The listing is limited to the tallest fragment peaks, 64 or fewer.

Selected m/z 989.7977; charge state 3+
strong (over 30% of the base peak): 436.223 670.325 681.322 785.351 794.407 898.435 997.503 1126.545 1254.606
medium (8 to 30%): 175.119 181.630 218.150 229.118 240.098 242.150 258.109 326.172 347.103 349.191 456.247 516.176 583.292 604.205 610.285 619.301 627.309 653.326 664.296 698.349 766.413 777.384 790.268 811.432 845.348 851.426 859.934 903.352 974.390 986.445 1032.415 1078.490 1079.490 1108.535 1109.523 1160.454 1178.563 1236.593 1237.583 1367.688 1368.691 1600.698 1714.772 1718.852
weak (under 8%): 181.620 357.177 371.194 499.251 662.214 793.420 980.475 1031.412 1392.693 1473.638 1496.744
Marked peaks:
mz,ion
218.150,y2 +AK
349.191,y3 +M
436.223,y4 +S
583.292,y5 +F
670.325,y6 +S
785.351,y7 +D
898.435,y8 +L
499.251,y9(2+) +V
1254.606,y11 +QE
1367.688,y12 +L
229.118,b2 +LD
456.247,b4 +LN
627.309,b6 +GN
698.349,b7 +A
811.432,b8 +L
997.503,b10 +GE
1126.545,b11 +E
1600.698,b15
1236.593,y11-H2O
1237.583,y11-NH3
610.285,b6-NH3
681.322,b7-NH3
793.420,b8-H2O
794.407,b8-NH3
851.426,b9-NH3
980.475,b10-NH3
1108.535,b11-H2O
1109.523,b11-NH3
240.098,EQ-H2O internal
242.150,QL internal
258.109,EQ internal
347.103,EGC[Carbamidomethyl] internal
357.177,QEV internal
371.194,EQL internal
1368.691,y12 M+1
Potential peptides:
* LDLNGNALGEEGC[Carbamidomethyl]EQLQEVLDSFSMAK [firm]
Theoretical neutral mass: 2966.3638 Da | Share of listed intensity explained: 74% | Backbone bonds with an ion: 17 of 26 | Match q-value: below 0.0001 | Residues whose order the peaks leave open: L1-D2, L3-N4, G5-N6, G9-E10, G12-Q15, Q17-E18, A26-K27

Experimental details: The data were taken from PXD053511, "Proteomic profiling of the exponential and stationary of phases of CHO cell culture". The biological material was derived from Cricetulus griseus. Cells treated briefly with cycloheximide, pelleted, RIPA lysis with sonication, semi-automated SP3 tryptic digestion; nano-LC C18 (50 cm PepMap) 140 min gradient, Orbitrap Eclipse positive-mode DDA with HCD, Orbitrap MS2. Conditions of this sample: strain: CHO-K1GS (non-antibody producing); material: cell pellet; medium: CD FortiCHO with 4 mM L-glutamine; treatment: cycloheximide before harvest; dose: 100 µg/ml for 5 min; time: 96 h (exponential phase). For digestion, trypsin was used. These are HCD spectra acquired on Orbitrap Eclipse.